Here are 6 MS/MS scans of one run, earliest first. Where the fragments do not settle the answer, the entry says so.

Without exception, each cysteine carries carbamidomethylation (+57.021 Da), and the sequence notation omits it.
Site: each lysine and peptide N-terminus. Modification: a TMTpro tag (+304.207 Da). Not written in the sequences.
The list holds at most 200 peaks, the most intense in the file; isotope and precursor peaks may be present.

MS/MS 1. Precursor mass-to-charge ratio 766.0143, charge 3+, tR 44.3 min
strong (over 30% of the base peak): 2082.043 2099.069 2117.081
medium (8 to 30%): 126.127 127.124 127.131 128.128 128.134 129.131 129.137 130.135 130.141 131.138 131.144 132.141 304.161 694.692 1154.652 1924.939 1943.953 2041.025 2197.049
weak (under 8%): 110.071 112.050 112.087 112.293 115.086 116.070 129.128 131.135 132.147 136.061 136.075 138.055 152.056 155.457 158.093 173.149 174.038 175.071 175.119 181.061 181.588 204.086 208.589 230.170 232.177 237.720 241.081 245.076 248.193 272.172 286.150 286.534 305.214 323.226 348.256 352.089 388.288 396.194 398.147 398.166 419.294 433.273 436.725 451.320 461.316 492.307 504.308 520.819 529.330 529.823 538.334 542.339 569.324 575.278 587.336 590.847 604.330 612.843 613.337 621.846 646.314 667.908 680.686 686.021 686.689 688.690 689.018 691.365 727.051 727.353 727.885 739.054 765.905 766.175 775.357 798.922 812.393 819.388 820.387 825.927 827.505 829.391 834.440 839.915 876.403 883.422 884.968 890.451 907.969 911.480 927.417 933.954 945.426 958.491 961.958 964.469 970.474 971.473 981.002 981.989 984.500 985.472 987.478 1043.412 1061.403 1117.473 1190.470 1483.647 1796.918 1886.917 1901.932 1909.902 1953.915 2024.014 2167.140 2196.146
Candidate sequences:
1. RPS[Phospho]LSRGDS[Phospho]TEAAAEER - 0.40
2. RPSLS[Phospho]RGDS[Phospho]TEAAAEER - 0.30
3. RPS[Phospho]LSRGDST[Phospho]EAAAEER - 0.10
4. RPSLS[Phospho]RGDST[Phospho]EAAAEER - 0.10
The fragments leave the site open.
From protein: Protein FAM83H (Fam83h, Q148V8)
Ions assigned for the leading candidate: 112.09: immonium R-NH3, 126.13: tag reporter, 127.12: tag reporter, 127.13: tag reporter, 128.13: tag reporter, 128.13: tag reporter, 129.13: tag reporter, 129.13: tag reporter, 129.14: tag reporter, 130.14: tag reporter, 130.14: tag reporter, 131.14: tag reporter, 131.14: tag reporter, 131.14: tag reporter, 132.14: tag reporter, 132.15: tag reporter, 158.09: y1-NH3, 175.12: y1, 208.59: y3-NH3^2, 286.15: y2-H2O, 304.16: y2, 305.21: tag ion, 461.32: b1, 492.31: b6-H3PO4^2, 520.82: b7-H3PO4^2, 575.28: y5, 646.31: y6, 775.36: y7, 812.39: b12-H3PO4^2, 827.51: b5-H3PO4, 876.40: y8, 883.42: b14-H3PO4^2, 945.43: y9-H3PO4, 1043.41: y9, 1117.47: y11-H3PO4

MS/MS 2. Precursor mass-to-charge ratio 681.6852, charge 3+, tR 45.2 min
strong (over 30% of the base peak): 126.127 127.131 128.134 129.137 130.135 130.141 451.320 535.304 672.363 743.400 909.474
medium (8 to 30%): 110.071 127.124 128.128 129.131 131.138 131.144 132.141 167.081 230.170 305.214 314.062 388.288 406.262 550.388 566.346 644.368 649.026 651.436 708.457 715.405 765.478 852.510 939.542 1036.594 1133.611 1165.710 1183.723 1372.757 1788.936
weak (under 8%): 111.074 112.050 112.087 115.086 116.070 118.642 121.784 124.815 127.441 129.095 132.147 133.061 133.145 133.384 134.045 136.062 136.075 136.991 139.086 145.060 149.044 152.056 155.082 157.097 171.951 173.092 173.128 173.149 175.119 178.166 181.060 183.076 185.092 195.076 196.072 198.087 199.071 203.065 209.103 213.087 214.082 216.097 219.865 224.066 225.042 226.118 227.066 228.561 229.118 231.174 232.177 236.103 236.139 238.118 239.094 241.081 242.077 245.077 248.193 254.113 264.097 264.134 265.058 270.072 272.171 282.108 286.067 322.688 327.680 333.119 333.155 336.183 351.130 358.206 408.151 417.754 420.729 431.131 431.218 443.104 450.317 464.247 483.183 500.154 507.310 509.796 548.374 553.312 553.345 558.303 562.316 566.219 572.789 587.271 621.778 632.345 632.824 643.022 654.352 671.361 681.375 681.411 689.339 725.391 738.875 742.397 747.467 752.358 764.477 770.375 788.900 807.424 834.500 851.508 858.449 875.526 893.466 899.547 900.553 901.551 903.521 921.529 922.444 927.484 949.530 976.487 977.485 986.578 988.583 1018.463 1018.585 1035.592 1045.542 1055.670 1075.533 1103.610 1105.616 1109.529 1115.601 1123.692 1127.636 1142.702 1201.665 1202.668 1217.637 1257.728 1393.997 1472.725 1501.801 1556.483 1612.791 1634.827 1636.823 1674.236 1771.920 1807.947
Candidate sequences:
1. TEHAPS[Phospho]PSSGGTVK - 0.95
Formula: C72[13C]14H142N19[15N]4O31P
From protein: Cyclin-dependent kinase 13 (Cdk13, Q69ZA1)
Ions assigned: 110.07: immonium H, 111.07: immonium H iso1, 126.13: tag reporter, 127.12: tag reporter, 127.13: tag reporter, 128.13: tag reporter, 128.13: tag reporter, 129.13: tag reporter, 129.14: tag reporter, 130.14: tag reporter, 130.14: tag reporter, 131.14: tag reporter, 131.14: tag reporter, 132.14: tag reporter, 132.15: tag reporter, 133.15: tag reporter, 145.06: internal SG, 157.10: internal PS-CO, 167.08: internal PS-H2O, 185.09: internal PS, 198.09: internal GGT-H2O, 209.10: internal HA, 216.10: internal GGT, 265.06: internal PS[Phospho], 305.21: tag ion, 327.68: b3-H2O^2, 406.26: b1, 417.75: y6-H2O^2, 420.73: b5^2, 451.32: y1, 507.31: a2, 509.80: y8-H2O^2, 535.30: b2, 550.39: y2, 553.31: y9-H3PO4^2, 587.27: b8-H2O^2, 644.37: a3, 649.03: precursor-H3PO4^3, 651.44: y3, 654.35: b3-H2O, 672.36: b3, 708.46: y4, 715.41: a4, 725.39: b4-H2O, 743.40: b4, 747.47: y5-H2O, 765.48: y5, 834.50: y6-H2O, 852.51: y6, 909.47: b6-H3PO4, 921.53: y7-H2O, 939.54: y7, 1018.59: y8-H2O, 1036.59: y8, 1105.62: y9-H3PO4

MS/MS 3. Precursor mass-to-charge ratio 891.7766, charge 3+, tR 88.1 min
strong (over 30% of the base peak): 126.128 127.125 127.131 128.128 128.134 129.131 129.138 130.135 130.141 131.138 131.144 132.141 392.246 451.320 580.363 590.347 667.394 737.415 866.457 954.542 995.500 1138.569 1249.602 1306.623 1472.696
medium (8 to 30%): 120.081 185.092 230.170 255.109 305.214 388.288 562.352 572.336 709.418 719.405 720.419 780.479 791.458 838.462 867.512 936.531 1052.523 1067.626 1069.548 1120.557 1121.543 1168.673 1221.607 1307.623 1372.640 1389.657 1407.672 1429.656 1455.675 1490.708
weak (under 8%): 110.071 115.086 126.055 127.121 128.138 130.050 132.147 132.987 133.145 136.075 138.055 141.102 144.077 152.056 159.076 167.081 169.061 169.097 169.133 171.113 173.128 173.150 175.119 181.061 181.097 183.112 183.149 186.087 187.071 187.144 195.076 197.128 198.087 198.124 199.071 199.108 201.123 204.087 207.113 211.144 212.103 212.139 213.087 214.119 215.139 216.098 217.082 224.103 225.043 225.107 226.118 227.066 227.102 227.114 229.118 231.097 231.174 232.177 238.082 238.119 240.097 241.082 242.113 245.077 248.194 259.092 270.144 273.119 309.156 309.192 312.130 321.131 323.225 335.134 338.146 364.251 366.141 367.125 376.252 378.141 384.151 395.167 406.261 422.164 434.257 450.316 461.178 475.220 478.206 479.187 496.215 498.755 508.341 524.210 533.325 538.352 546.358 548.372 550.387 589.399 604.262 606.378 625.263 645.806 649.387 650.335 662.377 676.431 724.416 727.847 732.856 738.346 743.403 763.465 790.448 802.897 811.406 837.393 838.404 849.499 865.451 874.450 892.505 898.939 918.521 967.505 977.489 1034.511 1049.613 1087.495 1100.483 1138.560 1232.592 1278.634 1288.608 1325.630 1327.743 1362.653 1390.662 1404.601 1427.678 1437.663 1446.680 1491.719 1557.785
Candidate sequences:
1. SPTFEEGS[Phospho]QGTTISSLSEK - 0.99
Formula: C99[13C]14H184N23[15N]4O44P
From protein: Serine-protein kinase ATM (Atm, Q62388)
Ions assigned: 120.08: immonium F, 126.13: tag reporter, 127.12: tag reporter, 127.13: tag reporter, 127.13: tag reporter, 128.13: tag reporter, 128.13: tag reporter, 128.14: tag reporter, 129.13: tag reporter, 129.14: tag reporter, 130.14: tag reporter, 130.14: tag reporter, 131.14: tag reporter, 131.14: tag reporter, 132.14: tag reporter, 132.15: tag reporter, 133.15: tag reporter, 159.08: internal GT, 169.06: internal EG-H2O, 171.11: internal PT-CO, 173.13: internal IS-CO, 181.10: internal PT-H2O, 183.11: internal IS-H2O, 186.09: internal QG, 187.07: internal EG, 187.14: internal TI-CO, 197.13: internal TI-H2O, 199.07: internal SE-H2O, 199.11: internal PT, 201.12: internal IS, 215.14: internal TI, 217.08: internal SE, 231.10: internal EE-CO, 241.08: internal EE-H2O, 259.09: internal EE, 305.21: tag ion, 364.25: a1, 392.25: b1, 434.26: y5^2, 451.32: y1, 475.22: internal PTFE, 562.35: a3, 572.34: b3-H2O, 580.36: y2, 590.35: b3, 604.26: internal PTFEE, 649.39: y3-H2O, 667.39: y3, 709.42: a4, 719.41: b4-H2O, 737.42: b4, 780.48: y4, 802.90: y12-NH3^2, 811.41: y12^2, 838.46: a5, 849.50: y5-H2O, 866.46: b5, 867.51: y5, 936.53: y6-H2O, 954.54: y6, 967.51: a6, 977.49: b6-H2O, 995.50: b6, 1034.51: b7-H2O, 1049.61: y7-H2O, 1052.52: b7, 1067.63: y7, 1121.54: b8-H3PO4, 1168.67: y8, 1249.60: b9-H3PO4, 1306.62: b10-H3PO4, 1307.62: b10-H3PO4 iso1, 1404.60: b10, 1407.67: b11-H3PO4

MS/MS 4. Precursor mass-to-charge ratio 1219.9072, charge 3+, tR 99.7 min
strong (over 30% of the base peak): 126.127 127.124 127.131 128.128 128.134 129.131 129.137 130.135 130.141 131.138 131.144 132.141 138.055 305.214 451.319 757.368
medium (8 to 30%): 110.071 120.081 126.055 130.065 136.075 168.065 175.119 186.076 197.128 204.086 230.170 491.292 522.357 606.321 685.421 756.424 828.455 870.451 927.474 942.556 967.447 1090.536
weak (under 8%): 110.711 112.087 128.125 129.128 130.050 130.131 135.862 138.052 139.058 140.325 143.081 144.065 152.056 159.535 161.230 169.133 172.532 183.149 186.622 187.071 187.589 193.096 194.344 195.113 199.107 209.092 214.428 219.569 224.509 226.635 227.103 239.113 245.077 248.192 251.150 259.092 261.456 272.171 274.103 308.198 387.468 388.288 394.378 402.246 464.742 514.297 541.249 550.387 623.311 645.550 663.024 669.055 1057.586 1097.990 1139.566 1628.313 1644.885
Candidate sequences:
1. WDS[Phospho]YENMSADGEVLHTQGPVDGSLYAK - 0.85
2. none of these - 0.15
Formula: C145[13C]14H240N35[15N]4O55PS
From protein: Tensin-3 (Tns3, Q5SSZ5)
Ions assigned: 110.07: immonium H, 126.13: tag reporter, 127.12: tag reporter, 127.13: tag reporter, 128.13: tag reporter, 128.13: tag reporter, 128.13: tag reporter, 129.13: tag reporter, 129.13: tag reporter, 129.14: tag reporter, 130.13: tag reporter, 130.14: tag reporter, 130.14: tag reporter, 131.14: tag reporter, 131.14: tag reporter, 132.14: tag reporter, 136.08: immonium Y, 274.10: internal SAD, 305.21: tag ion, 451.32: y1, 491.29: b1, 522.36: y2, 606.32: b2, 685.42: y3, 942.56: y6, 967.45: b5-H3PO4, 1057.59: y7

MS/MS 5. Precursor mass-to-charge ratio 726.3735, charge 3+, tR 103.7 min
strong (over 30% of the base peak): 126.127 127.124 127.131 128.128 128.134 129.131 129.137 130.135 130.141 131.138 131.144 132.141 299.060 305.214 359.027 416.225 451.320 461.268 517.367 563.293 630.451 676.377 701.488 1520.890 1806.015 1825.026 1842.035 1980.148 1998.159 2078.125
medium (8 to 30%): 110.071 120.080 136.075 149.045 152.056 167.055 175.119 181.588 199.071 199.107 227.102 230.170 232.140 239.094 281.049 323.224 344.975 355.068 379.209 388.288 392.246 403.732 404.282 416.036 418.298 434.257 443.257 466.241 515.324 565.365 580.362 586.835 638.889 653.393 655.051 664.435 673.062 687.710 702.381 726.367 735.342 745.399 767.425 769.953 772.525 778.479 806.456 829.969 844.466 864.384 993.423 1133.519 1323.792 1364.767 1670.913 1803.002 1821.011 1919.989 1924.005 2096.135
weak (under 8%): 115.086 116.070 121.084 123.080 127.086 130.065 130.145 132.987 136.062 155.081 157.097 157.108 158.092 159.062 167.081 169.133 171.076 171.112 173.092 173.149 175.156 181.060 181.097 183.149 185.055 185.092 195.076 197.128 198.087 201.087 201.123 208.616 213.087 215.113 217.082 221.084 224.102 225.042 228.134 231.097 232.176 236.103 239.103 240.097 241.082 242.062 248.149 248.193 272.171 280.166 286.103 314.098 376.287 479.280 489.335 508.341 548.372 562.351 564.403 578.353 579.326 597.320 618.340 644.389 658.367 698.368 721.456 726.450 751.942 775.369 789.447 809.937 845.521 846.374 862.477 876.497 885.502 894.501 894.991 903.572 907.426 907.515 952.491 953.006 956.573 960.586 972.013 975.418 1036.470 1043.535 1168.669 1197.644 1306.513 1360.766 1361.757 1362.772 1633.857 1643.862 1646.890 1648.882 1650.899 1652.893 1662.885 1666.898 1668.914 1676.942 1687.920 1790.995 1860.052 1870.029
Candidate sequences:
1. SS[Phospho]PFKVS[Phospho]PLSFGR - 0.99
Formula: C81[13C]14H153N19[15N]4O30P2
From protein: Caveolae-associated protein 2 (Cavin2, Q63918)
Ions assigned: 120.08: immonium F, 121.08: immonium F iso1, 126.13: tag reporter, 127.12: tag reporter, 127.13: tag reporter, 128.13: tag reporter, 128.13: tag reporter, 129.13: tag reporter, 129.14: tag reporter, 130.14: tag reporter, 130.14: tag reporter, 130.15: tag reporter, 131.14: tag reporter, 131.14: tag reporter, 132.14: tag reporter, 157.11: y1-H2O, 158.09: y1-NH3, 175.12: y1, 215.11: y2-NH3, 232.14: y2, 305.21: tag ion, 379.21: y3, 392.25: b1, 461.27: b2-H3PO4, 466.24: y4, 579.33: y5, 618.34: b5^2, 638.89: y9-H3PO4^2, 658.37: y6-H2O, 676.38: y6, 702.38: b7-H3PO4^2, 726.37: precursor^3, 745.40: y7-H3PO4, 809.94: y11^2, 844.47: y8-H3PO4, 953.01: b12-H3PO4^2, 1520.89: y11-H3PO4

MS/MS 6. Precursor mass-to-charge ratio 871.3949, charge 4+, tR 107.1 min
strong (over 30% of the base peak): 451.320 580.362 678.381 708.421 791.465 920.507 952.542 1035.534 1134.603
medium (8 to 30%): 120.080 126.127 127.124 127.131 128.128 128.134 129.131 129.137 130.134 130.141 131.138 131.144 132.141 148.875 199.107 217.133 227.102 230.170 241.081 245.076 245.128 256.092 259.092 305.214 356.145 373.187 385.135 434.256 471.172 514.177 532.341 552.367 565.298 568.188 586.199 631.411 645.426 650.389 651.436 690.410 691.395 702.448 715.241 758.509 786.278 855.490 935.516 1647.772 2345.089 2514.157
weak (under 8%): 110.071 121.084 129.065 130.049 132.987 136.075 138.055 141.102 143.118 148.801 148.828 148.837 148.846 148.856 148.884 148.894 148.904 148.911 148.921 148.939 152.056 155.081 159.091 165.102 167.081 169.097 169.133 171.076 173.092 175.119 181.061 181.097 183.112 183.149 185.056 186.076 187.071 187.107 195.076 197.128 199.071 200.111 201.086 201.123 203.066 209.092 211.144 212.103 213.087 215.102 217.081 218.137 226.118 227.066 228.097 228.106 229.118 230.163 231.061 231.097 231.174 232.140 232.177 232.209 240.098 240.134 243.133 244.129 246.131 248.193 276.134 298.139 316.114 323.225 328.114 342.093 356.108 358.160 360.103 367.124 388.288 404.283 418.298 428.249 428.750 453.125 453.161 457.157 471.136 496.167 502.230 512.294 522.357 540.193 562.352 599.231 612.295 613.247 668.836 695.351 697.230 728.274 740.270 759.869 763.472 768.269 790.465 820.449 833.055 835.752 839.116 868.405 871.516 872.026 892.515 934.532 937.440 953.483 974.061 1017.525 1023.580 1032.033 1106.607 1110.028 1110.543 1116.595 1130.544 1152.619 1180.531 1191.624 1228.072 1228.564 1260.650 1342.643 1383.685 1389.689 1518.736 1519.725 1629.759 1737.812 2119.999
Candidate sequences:
1. EMLLEDVGS[Phospho]EEEPEEDDEAPFQEK - 0.99
Formula: C133[13C]14H227N28[15N]4O60PS
From protein: Nuclear ubiquitous casein and cyclin-dependent kinase substrate 1 (Nucks1, Q80XU3)
Ions assigned: 120.08: immonium F, 121.08: immonium F iso1, 126.13: tag reporter, 127.12: tag reporter, 127.13: tag reporter, 128.13: tag reporter, 128.13: tag reporter, 129.13: tag reporter, 129.14: tag reporter, 130.13: tag reporter, 130.14: tag reporter, 131.14: tag reporter, 131.14: tag reporter, 132.14: tag reporter, 141.10: internal AP-CO, 169.10: internal AP, 173.09: internal EA-CO, 187.11: internal DV-CO, 199.11: internal EP-CO, 200.11: internal EP-CO iso1, 201.09: internal EA, 203.07: internal DD-CO, 209.09: internal EP-H2O, 215.10: internal DV, 217.08: internal ED-CO, 217.13: internal PF-CO, 218.14: internal PF-CO iso1, 227.07: internal ED-H2O, 227.10: internal EP, 228.11: internal EP iso1, 231.06: internal DD, 231.10: internal EE-CO, 241.08: internal EE-H2O, 243.13: internal LE, 245.08: internal ED, 245.13: internal PF, 246.13: internal PF iso1, 259.09: internal EE, 276.13: internal FQ, 298.14: internal EAP, 305.21: tag ion, 316.11: internal DEA, 342.09: internal EDD-H2O, 356.15: internal EEP, 358.16: internal LED, 360.10: internal EDD, 373.19: internal PFQ, 428.25: y4^2, 428.75: y4^2 iso1, 434.26: b1, 451.32: y1, 471.17: internal PEED, 502.23: internal PFQE, 512.29: y6^2, 562.35: y2-H2O, 565.30: b2, 580.36: y2, 586.20: internal PEEDD, 650.39: a3, 678.38: b3, 690.41: y3-H2O, 691.40: y3-NH3, 708.42: y3, 715.24: internal PEEDDE, 763.47: a4, 791.47: b4, 855.49: y4, 892.52: a5, 920.51: b5, 934.53: y5-H2O, 935.52: y5-NH3, 952.54: y5, 1017.53: b6-H2O, 1023.58: y6, 1035.53: b6, 1106.61: a7, 1116.60: b7-H2O, 1134.60: b7, 1152.62: y7, 1191.62: b8, 1260.65: b9-H3PO4, 1389.69: b10-H3PO4, 1518.74: b11-H3PO4, 1647.77: b12-H3PO4, 1737.81: y12

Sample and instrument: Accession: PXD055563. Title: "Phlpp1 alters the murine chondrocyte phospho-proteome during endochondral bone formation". The sample was taken from Mus musculus. enzyme=trypsin. Note that the instrument was Orbitrap Fusion Lumos.